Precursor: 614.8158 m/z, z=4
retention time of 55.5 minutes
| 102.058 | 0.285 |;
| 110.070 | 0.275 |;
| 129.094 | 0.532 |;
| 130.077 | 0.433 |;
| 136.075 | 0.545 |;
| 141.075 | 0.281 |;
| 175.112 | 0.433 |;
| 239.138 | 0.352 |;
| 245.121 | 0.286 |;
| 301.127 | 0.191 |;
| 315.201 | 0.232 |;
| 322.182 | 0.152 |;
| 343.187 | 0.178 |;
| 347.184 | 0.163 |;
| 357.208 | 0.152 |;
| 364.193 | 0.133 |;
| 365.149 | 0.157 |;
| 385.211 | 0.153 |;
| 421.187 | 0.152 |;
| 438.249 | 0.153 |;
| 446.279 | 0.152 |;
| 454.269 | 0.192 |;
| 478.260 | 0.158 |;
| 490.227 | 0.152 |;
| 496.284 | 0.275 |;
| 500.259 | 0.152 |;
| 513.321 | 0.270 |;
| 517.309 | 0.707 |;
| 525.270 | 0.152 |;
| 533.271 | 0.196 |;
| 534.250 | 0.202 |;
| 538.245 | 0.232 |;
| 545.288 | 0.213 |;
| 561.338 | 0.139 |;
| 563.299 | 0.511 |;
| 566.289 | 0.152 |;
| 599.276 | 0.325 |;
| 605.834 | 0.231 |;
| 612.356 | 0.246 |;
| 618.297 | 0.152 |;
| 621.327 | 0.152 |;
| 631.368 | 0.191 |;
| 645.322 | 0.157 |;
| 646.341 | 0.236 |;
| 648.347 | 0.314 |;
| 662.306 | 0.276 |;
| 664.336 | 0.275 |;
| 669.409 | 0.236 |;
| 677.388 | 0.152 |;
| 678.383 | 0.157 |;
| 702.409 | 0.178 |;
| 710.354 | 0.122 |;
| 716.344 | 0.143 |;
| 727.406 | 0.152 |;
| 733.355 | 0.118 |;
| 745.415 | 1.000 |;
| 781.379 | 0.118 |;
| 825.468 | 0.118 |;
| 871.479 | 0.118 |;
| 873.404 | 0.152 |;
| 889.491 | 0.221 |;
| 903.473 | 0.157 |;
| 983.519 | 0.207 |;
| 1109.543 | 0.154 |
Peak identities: 446.279: y4; 517.309: y5 +A; 648.347: y6 +M; 745.415: y7 +P; 710.354: y14²⁺; 245.121: y2-NH3; 727.406: y7-H2O; 364.193: y7-H2O²⁺; 646.341: b6-H2O; 110.070: imm(H)
Likeliest peptide: MAPHKVM(+15.99)LITTGTQGEPMAALSR [weak, 40%]; else M(+15.99)APHKVMLITTGTQGEPMAALSR [very weak, 20%]
Neutral mass: 2455.234 Da

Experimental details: Sample origin: Corynebacterium glutamicum ATCC 13032. Experimental condition: strain: ATCC 13032; genotype: wild type; material: cells; medium: glucose minimal medium; time: late exponential phase; treatment: regular iron; dose: 36 µM iron. Digestion: trypsin. For these measurements the instrument was TripleTOF 6600.